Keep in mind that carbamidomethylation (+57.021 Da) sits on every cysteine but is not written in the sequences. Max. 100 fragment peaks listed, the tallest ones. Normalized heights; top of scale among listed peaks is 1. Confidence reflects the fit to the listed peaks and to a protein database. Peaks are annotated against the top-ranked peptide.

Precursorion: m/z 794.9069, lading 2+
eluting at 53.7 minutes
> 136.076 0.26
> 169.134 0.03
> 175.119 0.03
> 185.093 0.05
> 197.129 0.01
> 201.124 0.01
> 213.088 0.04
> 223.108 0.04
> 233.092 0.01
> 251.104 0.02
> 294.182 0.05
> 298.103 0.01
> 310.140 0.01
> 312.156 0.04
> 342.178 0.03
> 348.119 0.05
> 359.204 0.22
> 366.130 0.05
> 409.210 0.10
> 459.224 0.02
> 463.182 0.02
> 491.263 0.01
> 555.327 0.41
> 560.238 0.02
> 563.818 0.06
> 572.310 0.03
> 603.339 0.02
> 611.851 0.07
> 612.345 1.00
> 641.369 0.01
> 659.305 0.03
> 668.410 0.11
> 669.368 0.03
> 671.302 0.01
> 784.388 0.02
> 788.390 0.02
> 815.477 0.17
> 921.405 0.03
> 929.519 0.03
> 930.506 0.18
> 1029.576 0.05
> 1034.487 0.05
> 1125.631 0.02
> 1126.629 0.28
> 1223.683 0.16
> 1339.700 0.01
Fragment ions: 136.076 is Imm-Y, 169.134 is internal PV-CO, 175.119 is y1, 185.093 is internal PS, 197.129 is internal PV, 213.088 is internal DP, 223.108 is a2, 233.092 is b2-H2O, 251.104 is b2, 294.182 is internal PPV, 310.140 is internal DPP, 312.156 is internal PVN[Deamidated], 342.178 is y3-NH3, 348.119 is b3-H2O, 359.204 is y3, 366.130 is b3, 409.210 is internal DPPV, 459.224 is internal PVN[Deamidated]F, 463.182 is b4, 555.327 is y5, 560.238 is b5, 563.818 is y10²⁺, 572.310 is internal PVN[Deamidated]FL, 603.339 is y11-H2O²⁺, 612.345 is y11²⁺, 659.305 is b6, 668.410 is y6, 815.477 is y7, 921.405 is b8, 930.506 is y8, 1029.576 is y9, 1034.487 is b9, 1126.629 is y10, 1223.683 is y11
Peptide matches:
#1 YSDPPVN[Deamidated]FLPVPSR: 99%
PTMs: deamidation on N7
Formula: C74H109N17O22
Calculated mass: 1587.7933 Da
Precursor mass error: +3.7 ppm
Explained intensity: 93%
Backbone bonds with an ion: 10 of 13
Order taken from the database: Y1-S2, P10-V11, P12-S13

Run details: Source species: Homo sapiens. Proteins were subjected to digestion with trypsin. The experiment used HCD for fragmentation.